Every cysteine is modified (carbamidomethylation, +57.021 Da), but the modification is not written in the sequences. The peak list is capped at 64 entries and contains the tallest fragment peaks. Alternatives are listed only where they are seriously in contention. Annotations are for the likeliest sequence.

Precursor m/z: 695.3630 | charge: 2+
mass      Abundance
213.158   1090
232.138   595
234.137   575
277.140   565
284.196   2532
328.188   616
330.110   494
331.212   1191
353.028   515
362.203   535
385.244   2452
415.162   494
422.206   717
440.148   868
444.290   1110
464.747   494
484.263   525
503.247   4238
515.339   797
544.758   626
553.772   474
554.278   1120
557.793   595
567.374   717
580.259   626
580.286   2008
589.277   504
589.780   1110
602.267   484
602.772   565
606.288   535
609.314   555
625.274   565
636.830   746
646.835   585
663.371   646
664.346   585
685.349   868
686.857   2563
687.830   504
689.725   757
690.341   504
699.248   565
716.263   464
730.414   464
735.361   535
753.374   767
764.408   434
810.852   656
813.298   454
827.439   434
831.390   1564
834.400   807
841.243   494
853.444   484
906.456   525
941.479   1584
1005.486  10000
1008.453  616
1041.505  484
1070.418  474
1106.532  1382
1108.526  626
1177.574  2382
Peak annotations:
213.158,b2
232.138,y2
284.196,b3
331.212,y3
385.244,b4
444.290,y4
503.247,y9++
515.339,y5
544.758,y10-H2O++
553.772,y10++
580.286,y11-H2O++
636.830,y12-H2O++
663.371,prec-CH4SO++
686.857,prec-NH3++
1005.486,y9
1041.505,b10-H2O
1106.532,y10
1177.574,y11
Call: VIATPDM(+15.99)MALVGR
Reliability: 50%
Could also be: VIATPDMM(+15.99)ALVGR (confidence 45%)
Organism: Caulobacter vibrioides
Neutral mass: 1388.711 Da

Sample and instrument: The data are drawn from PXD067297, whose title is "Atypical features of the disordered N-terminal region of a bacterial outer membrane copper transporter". Organism(s): Caulobacter vibrioides NA1000. Sample details: strain: NA1000; medium: PYE. The proteins underwent trypsin digestion. Instrument for these spectra: timsTOF Pro.